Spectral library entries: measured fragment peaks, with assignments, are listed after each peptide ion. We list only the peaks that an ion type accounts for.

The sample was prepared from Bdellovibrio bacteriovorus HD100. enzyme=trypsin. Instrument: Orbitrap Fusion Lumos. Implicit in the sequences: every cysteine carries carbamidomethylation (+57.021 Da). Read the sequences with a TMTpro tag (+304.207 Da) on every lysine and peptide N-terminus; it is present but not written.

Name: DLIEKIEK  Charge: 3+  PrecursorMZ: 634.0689
305.214 24 cleaved tag
420.240 49 b1
451.320 100 y1
533.324 25 b2
563.376 11 y4^2
580.365 40 y2
604.378 28 b5^2
627.898 14 y5^2
646.408 32 b3
660.921 11 b6^2
684.438 20 y6^2
693.446 44 y3
725.446 14 b7^2
740.982 33 y7^2
775.450 34 b4
788.513 9 int(LIEK)
1207.743 8 b5
1320.826 13 b6
Confidence in the match: very strong

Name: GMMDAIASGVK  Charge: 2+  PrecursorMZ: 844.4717
305.214 18 cleaved tag
362.235 23 b1
451.319 77 y1
465.280 15 a2
493.277 21 b2
550.386 18 y2
607.407 41 y3
624.313 22 b3
694.441 64 y4
739.342 100 b4
765.477 70 y5
810.378 74 b5
835.466 8 parent-H2O^2
878.562 14 y6
895.471 16 a6
923.462 67 b6
949.601 36 y7
994.501 44 b7
1064.622 12 y8
1081.534 20 b8
1120.546 9 b9-H2O
1138.550 22 b9
1209.629 8 a10
1237.623 28 b10
1326.708 7 y10
Confidence in the match: very strong

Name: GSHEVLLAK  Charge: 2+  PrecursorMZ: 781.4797
305.215 17 cleaved tag
362.237 12 b1
449.268 14 b2
451.319 52 y1
522.356 48 y2
558.334 13 a3
586.326 31 b3
635.437 49 y3
687.378 19 a4
715.366 72 b4
748.522 48 y4
772.476 21 parent-H2O^2
786.444 23 a5
814.436 80 b5
847.595 38 y5
927.520 100 b6
976.644 15 y6
1040.603 73 b7
1111.645 30 b8
1113.693 15 y7
1200.731 14 y8
Confidence in the match: very strong

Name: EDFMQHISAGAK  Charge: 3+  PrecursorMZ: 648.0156
305.213 29 cleaved tag
451.319 100 y1
522.355 15 y2
546.758 33 b6^2
549.286 18 b2
579.379 30 y3
650.419 21 y4
696.348 38 b3
737.447 65 y5
827.391 37 b4
850.527 16 y6
927.454 14 a5
955.450 86 b5
Confidence in the match: very strong